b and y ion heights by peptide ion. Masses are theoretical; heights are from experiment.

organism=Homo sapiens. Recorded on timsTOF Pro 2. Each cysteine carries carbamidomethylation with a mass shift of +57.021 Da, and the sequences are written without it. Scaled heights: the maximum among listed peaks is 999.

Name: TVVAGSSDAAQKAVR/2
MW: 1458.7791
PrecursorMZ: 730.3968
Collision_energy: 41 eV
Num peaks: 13
300.1918 627 b3+
515.2824 744 b6+
601.3780 531 y5+
672.4152 627 y6+
743.4523 404 y7+
788.3785 330 b9+
858.4792 967 y8+
859.4156 606 b10+
945.5112 999 y9+
1032.5432 574 y10+
1089.5647 861 y11+
1160.6018 935 y12+
1259.6703 372 y13+

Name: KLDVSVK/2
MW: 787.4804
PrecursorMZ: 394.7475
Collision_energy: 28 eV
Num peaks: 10
242.1863 402 b2+
246.1812 749 y2+
333.2133 999 y3+
357.2133 301 b3+
432.2816 393 y4+
456.2816 213 b4+
543.3137 902 b5+
547.3086 680 y5+
642.3821 948 b6+
660.3926 666 y6+

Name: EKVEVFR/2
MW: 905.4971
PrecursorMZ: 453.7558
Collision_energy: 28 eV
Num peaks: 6
258.1448 147 b2+
322.1874 222 y2+
421.2558 266 y3+
550.2984 999 y4+
649.3668 520 y5+
777.4617 204 y6+

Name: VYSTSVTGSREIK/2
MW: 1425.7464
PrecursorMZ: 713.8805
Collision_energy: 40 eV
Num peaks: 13
350.1711 666 b3+
538.2507 171 b5+
545.3406 284 y4+
632.3726 390 y5+
689.3940 495 y6+
790.4418 999 y7+
795.3883 617 b8+
889.5101 544 y8+
976.5422 731 y9+
1077.5898 577 y10+
1164.6219 569 y11+
1280.6481 382 b12+
1327.6852 284 y12+

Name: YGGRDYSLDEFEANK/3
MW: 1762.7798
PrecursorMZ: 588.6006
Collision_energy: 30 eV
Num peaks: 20
332.1928 566 y3+
400.1721 700 b7++
426.6903 739 y7++
461.2354 834 y4+
483.2324 496 y8++
514.2276 928 b9++
578.7489 574 b10++
608.2800 677 y10++
608.3038 771 y5+
712.3049 574 b6+
737.3464 535 y6+
772.3548 543 y13++
799.3369 897 b7+
800.8655 590 y14++
852.3734 999 y7+
912.4210 417 b8+
965.4575 834 y8+
1027.4480 755 b9+
1052.4895 378 y9+
1156.4906 385 b10+

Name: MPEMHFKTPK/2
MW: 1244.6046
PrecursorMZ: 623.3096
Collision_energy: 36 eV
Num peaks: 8
620.3766 999 y5+
757.4355 483 y6+
773.3109 381 b6+
888.4760 271 y7+
901.4059 525 b7+
1002.4536 432 b8+
1017.5186 254 y8+
1114.5714 593 y9+

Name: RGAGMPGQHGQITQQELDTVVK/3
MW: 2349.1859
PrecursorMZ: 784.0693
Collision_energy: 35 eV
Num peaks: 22
246.1812 420 y2+
446.2973 420 y4+
475.2247 679 b10++
539.2540 826 b11++
595.7960 593 b12++
646.3198 999 b13++
674.4083 746 y6+
710.3491 586 b14++
755.3617 326 b8+
798.4230 526 y14++
803.4509 300 y7+
838.8997 533 b16++
892.4207 166 b9+
895.4418 306 b17++
939.4894 460 y17++
952.9552 646 b18++
1003.4791 646 b19++
1033.5204 633 y19++
1053.0133 466 b20++
1059.5681 493 y9+
1102.5475 333 b21++
1160.6157 360 y10+